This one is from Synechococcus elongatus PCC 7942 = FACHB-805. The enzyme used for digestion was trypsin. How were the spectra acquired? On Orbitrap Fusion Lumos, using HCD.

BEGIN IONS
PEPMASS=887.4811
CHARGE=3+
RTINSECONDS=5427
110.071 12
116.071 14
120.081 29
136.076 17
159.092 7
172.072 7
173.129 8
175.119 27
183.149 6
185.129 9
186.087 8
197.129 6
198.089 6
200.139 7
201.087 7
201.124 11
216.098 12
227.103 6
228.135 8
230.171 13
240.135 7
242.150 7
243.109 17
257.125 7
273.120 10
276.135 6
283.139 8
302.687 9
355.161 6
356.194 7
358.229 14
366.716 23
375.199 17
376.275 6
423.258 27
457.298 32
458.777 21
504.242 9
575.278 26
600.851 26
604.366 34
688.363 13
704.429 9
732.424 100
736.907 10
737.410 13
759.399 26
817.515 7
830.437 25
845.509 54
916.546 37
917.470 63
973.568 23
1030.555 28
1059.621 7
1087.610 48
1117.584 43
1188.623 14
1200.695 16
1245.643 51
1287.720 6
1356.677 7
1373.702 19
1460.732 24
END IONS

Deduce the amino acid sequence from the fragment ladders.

The neutral mass calculated from the precursor m/z 887.4811 and charge 3+ is 2659.421 Da.

From a start of water plus a proton (19.018), the y ions read from the C-terminal end:
y1 175.119: +156.101 = R
y3 375.199: +200.080 = a gap that fits A + E (order open)
y4 504.242: +129.043 = E
y5 575.278: +71.036 = A
y6 688.363: +113.085 = L/I
y7 759.399: +71.036 = A
y8 830.437: +71.038 = A
y9 917.470: +87.033 = S
y10 1030.555: +113.085 = L/I
y11 1117.584: +87.029 = S
y12 1188.623: +71.039 = A
y13 1245.643: +57.020 = G
y14 1373.702: +128.059 = Q
y15 1460.732: +87.030 = S
Gap from the last y ion to MH+: 1199.70 = residues left unassigned

b ions, from the N-terminus, starting at a proton (1.007):
b1 358.229: +357.222 = Q with the terminal +229.16
b2 457.298: +99.069 = V
b3 604.366: +147.068 = F
b4 732.424: +128.058 = Q
b5 845.509: +113.085 = L/I
b6 916.546: +71.037 = A
b7 973.568: +57.022 = G
b8 1087.610: +114.042 = N
b9 1200.695: +113.085 = L/I
b10 1287.720: +87.025 = S

The steps fix (+229.16)-QVFQLAGNLSQGASLSAALAE(200.080 Da)R, where a mass stands for residues that they leave open. I and L are not distinguished.

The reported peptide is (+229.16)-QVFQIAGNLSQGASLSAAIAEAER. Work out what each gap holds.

The gap of 200.080 is AE, calculated 200.080.
The whole peptide comes to 2659.413 Da, against 2659.421 measured.

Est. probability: 0.99
Ion assignments: y1 175.119, y3 375.199, y4 504.242, y5 575.278, y6 688.363, y7 759.399, y8 830.437, y9 917.470, y10 1030.555, y11 1117.584, y12 1188.623, y13 1245.643, y14 1373.702, y15 1460.732, b1 358.229, b2 457.298, b3 604.366, b4 732.424, b5 845.509, b6 916.546, b7 973.568, b8 1087.610, b9 1200.695, b10 1287.720, y14-NH3 1356.677, a4 704.429, a5 817.515, a8 1059.621, int GN 172.072, int LS-CO 173.129, int IA 185.129, int QG 186.087, int SQ-H2O 198.089, int NL-CO 200.139, int AE 201.087, int LS 201.124, int SQ 216.098, int NL 228.135, int QI 242.150, int AGN 243.109, int QGA 257.125, int SQG 273.120, int FQ 276.135, int IAGN 356.194, imm F 120.081, whole tag 230.171